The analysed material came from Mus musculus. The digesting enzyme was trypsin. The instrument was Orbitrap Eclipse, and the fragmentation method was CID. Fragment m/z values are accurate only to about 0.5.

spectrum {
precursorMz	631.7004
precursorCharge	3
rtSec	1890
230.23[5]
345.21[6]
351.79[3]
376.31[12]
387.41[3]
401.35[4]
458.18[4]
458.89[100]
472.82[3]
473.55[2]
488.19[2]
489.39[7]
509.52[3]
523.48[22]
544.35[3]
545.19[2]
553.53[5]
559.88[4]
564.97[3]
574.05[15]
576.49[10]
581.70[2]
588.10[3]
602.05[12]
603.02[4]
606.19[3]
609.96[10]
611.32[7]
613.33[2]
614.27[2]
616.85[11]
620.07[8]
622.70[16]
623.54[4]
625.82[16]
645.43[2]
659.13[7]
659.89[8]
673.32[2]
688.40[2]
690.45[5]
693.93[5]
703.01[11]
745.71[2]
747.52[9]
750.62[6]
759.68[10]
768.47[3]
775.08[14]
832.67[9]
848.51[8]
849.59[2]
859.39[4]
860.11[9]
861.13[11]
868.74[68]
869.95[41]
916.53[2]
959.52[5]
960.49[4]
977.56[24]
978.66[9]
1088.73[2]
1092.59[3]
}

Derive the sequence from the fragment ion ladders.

The 3+ precursor at m/z 631.7004 corresponds to a neutral mass of 1892.079 Da.

y ions in order from the C-terminus, measured from water plus a proton (19.018):
y1 376.31: +357.29 = K(+229.16)
y3 576.49: +200.18 = maybe A + E, or L/I + S, or T + V; order not shown
y4 690.45: +113.96 = N
y5 747.52: +57.07 = G
y6 848.51: +100.99 = T
y7 977.56: +129.05 = E
y8 1092.59: +115.03 = D
Step from the last y ion to MH+: 800.50 = a stretch of undetermined residues

From the N-terminus, the b series, with one proton (1.007) as its origin:
b1 345.21: +344.20 = D with the terminal +229.16
b 916.53: +571.32 = a stretch of undetermined residues

Across the two ladders, b 345.21 to the complement of y 1092.59: 456.29 = maybe K(+229.16) + V; order not shown

Combined: [TMT6plex]-D(456.29 Da)DETGN(200.18 Da)K[TMT6plex]. These steps give only the mass of each gap.

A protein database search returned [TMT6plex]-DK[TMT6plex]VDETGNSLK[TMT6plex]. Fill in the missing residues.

- K[TMT6plex]V: calculated 456.326, observed 456.29
- SL: calculated 200.116, observed 200.18
Calculated mass 1892.082 Da; observed 1892.079 Da.

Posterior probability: 99%
Annotated peaks: b4^2+ 458.89, y7 977.56, b5^2+ 523.48, precursor-H2O^3+ 625.82, b6^2+ 574.05, y10^2+ 775.08, y1 376.31, b9^2+ 703.01, b10^2+ 759.68, y3 576.49, y7 isotope 978.66, y5 747.52, y6 848.51, b1 345.21, b9-H2O^2+ 693.93, y7-H2O 959.52, y4 690.45, b3^2+ 401.35, y7-H2O isotope 960.49, y8 1092.59, b2^2+ 351.79, y6 isotope 849.59, b4 916.53